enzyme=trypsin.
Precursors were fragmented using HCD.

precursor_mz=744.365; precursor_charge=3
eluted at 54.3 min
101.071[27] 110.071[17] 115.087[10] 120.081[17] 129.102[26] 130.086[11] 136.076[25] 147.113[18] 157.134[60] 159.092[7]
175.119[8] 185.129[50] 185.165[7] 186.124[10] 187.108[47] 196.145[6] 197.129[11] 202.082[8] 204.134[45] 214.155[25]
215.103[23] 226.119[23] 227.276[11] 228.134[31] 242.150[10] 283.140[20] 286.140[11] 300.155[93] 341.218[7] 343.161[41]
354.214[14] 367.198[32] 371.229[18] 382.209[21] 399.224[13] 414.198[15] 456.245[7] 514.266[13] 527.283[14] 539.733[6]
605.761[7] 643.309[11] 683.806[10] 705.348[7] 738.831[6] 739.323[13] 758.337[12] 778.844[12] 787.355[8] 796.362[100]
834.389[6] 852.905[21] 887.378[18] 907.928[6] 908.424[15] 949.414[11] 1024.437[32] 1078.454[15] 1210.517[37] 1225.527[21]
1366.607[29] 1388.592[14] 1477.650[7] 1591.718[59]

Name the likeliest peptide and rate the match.
IADVQLPQGVWHEDEFYGK, 99%

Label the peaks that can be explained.
| m/z | ion |
|---|---|
| 147.11 | y(1) |
| 204.13 | y(2) |
| 367.20 | y(3) |
| 514.27 | y(4) |
| 643.31 | y(5) |
| 758.34 | y(6) |
| 887.38 | y(7) |
| 1024.44 | y(8) |
| 1210.52 | y(9) |
| 605.76 | y(9)++ |
| 1366.61 | y(11) |
| 683.81 | y(11)++ |
| 1591.72 | y(13) |
| 796.36 | y(13)++ |
| 852.91 | y(14)++ |
| 185.13 | b(2) |
| 300.16 | b(3) |
| 399.22 | b(4) |
| 527.28 | b(5) |
| 129.10 | y(1)-H2O |
| 130.09 | y(1)-NH3 |
| 186.12 | y(2)-H2O |
| 187.11 | y(2)-NH3 |
| 1477.65 | y(12)-NH3 |
| 738.83 | y(12)-H2O++ |
| 739.32 | y(12)-NH3++ |
| 787.36 | y(13)-H2O++ |
| 907.93 | y(15)-H2O++ |
| 908.42 | y(15)-NH3++ |
| 157.13 | a(2) |
| 371.23 | a(4) |
| 214.16 | internal QL-CO |
| 215.10 | internal DV |
| 226.12 | internal PQ |
| 228.13 | internal VQ |
| 242.15 | internal QL |
| 283.14 | internal PQG |
| 286.14 | internal ADV |
| 341.22 | internal VQL |
| 343.16 | internal DVQ |
| 382.21 | internal PQGV |
| 414.20 | internal ADVQ |
| 456.25 | internal DVQL |
| 705.35 | internal PQGVWH |
| 101.07 | Imm-Q |
| 110.07 | Imm-H |
| 120.08 | Imm-F |
| 136.08 | Imm-Y |
| 159.09 | Imm-W |